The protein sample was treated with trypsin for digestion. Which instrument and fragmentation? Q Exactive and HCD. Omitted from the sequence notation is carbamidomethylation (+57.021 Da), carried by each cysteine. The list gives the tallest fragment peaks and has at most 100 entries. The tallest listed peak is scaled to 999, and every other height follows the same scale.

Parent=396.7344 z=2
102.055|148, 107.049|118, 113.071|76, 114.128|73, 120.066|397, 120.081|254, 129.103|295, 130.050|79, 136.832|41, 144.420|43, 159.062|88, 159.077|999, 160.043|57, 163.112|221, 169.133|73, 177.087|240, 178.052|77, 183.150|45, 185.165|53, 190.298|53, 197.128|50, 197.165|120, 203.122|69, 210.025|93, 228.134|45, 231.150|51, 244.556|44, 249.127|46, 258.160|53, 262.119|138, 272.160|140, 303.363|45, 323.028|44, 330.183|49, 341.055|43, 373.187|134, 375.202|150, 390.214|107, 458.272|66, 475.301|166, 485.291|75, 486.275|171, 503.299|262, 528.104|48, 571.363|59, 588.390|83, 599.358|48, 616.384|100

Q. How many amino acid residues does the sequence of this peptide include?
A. The peptide has 7 residues.

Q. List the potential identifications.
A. KFNILGT, probability 95%

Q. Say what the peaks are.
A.
* 120.066 = y1+
* 177.087 = y2+
* 390.214 = b3+
* 503.299 = b4+
* 616.384 = b5+
* 102.055 = y1-H2O+
* 159.077 = y2-H2O+
* 272.160 = y3-H2O+
* 258.160 = b2-H2O+
* 373.187 = b3-NH3+
* 485.291 = b4-H2O+
* 486.275 = b4-NH3+
* 599.358 = b5-NH3+
* 475.301 = a4+
* 588.390 = a5+
* 228.134 = internal NI
* 262.119 = internal FN
* 375.202 = internal FNI
* 120.081 = imm(F)

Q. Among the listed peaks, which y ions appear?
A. y1 and y2.

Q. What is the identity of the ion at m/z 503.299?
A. Ion b4+ is the peak at m/z 503.299: the first 4 residues (KFNI), charge 1+.